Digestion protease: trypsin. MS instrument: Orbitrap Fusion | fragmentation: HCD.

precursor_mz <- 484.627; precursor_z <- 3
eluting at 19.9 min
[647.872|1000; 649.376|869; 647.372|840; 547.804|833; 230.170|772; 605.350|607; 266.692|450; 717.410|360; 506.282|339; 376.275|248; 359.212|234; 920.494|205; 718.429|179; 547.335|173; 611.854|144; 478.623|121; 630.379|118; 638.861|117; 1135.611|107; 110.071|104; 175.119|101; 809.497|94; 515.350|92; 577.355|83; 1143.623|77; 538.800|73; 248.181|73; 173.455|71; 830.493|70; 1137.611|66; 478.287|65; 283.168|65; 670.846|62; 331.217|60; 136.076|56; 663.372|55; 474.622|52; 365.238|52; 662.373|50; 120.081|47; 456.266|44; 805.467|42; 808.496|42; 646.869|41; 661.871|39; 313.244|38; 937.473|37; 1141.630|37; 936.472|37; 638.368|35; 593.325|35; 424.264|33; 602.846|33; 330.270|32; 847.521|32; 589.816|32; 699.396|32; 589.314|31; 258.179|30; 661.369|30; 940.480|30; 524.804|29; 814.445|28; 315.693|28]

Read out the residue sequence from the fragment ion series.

The precursor is at m/z 484.627, its charge is 3+, and its neutral mass is 1450.859 Da.

b ions read from the N-terminal end; the starting point is a proton (1.007):
b1 359.212: +358.205 = E with the terminal +229.16
b2 506.282: +147.070 = F
b3 605.350: +99.068 = V
b4 718.429: +113.079 = L/I
b5 805.467: +87.038 = S
b6 920.494: +115.027 = D
MH+ less water exceeds the last b ion by 513.36, corresponding to a gap consistent with K(+229.16) + R

Combined: [TMT6plex]-EFVLSD[gap 513.36]. These steps give only the mass of each gap. Leu and Ile weigh the same, so both are written L.

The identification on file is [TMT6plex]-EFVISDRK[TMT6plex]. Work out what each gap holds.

513.36: RK[TMT6plex], 513.359 by calculation
The peptide's calculated mass is 1450.855 Da.

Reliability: 0.99
Fragment assignments: 120.081 = imm F, 230.170 = cleaved tag, 258.179 = y2-NH3++, 266.692 = y2++, 315.693 = y3-NH3++, 331.217 = a1, 359.212 = b1, 376.275 = y1, 424.264 = y5++, 478.287 = a2, 478.623 = precursor-H2O+++, 506.282 = b2, 515.350 = y2-NH3, 538.800 = b7++, 547.335 = y7++, 577.355 = a3, 605.350 = b3, 630.379 = y3-NH3, 717.410 = y4-NH3, 718.429 = b4, 805.467 = b5, 830.493 = y5-NH3, 847.521 = y5, 920.494 = b6